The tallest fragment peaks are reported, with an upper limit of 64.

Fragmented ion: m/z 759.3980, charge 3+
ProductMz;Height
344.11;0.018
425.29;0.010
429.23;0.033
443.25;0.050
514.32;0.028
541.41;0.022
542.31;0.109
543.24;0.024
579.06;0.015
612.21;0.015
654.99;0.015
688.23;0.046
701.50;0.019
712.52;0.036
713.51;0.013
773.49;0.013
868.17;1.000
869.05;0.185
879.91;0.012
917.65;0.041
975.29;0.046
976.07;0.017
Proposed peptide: VDIDVPDVDVQGPDWHLK[TMT6plex], 0.90
Modifications: a TMT 6/10/11-plex tag on K18 | Formula: C100[13C]4H159N24[15N]O32 | Share of listed intensity explained: 79% | Cleavages seen: 6 of 17 | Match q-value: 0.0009 | Protein match: Neuroblast differentiation-associated protein AHNAK (AHNAK, Q09666) | Protein's organism: Homo sapiens | Neutral mass: 2275.172 Da | Order not fixed by the main ion series: V1-D2, P6-V8, D9-Q11, G12-K18
Peak identities:
| m/z | ion |
|---|---|
| 541.41 | y7^2 |
| 712.52 | y10^2 |
| 868.17 | y13^2 |
| 917.65 | y14^2 |
| 975.29 | y15^2 |
| 688.23 | y16^3 |
| 443.25 | b4 |
| 542.31 | b5 |
| 514.32 | a5 |
| 543.24 | b5 isotope |

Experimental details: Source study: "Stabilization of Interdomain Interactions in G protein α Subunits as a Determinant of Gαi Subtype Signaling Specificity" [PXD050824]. Sample origin: Homo sapiens. Cleaved with trypsin. Run on Orbitrap Fusion, fragmented with CID. Fragment tolerance: 0.5 m/z.